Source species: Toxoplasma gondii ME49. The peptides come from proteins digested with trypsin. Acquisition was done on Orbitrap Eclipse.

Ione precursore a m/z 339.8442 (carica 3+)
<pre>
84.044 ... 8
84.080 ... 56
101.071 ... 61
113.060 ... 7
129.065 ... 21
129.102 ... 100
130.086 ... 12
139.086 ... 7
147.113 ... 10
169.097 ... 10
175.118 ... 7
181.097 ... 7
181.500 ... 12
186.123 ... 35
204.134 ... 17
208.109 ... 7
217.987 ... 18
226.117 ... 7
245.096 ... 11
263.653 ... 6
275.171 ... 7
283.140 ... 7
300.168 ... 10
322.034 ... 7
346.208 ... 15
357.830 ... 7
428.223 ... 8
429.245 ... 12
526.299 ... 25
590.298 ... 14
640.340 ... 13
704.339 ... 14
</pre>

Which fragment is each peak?
mz,ion
147.113,y1
204.134,y2
275.171,y3
346.208,y4
590.298,y6
704.339,y7
129.065,b2
428.223,b5
129.102,y1-H2O
130.086,y1-NH3
186.123,y2-H2O
429.245,y5-CH4SO
526.299,y6-CH4SO
640.340,y7-CH4SO
101.071,a2
300.168,GKN internal
84.080,immonium K-NH3

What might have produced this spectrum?
GAGKNPM[Oxidation]AAGK
Reliability: 99%

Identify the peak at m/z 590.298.
m/z 590.298 is y6: the last 6 residues (PMAAGK), charge 1+.

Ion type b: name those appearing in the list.
b2 and b5.

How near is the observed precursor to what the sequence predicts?
Computed m/z 339.8430, giving +3.4 ppm error.

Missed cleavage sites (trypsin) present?
1 (after K4).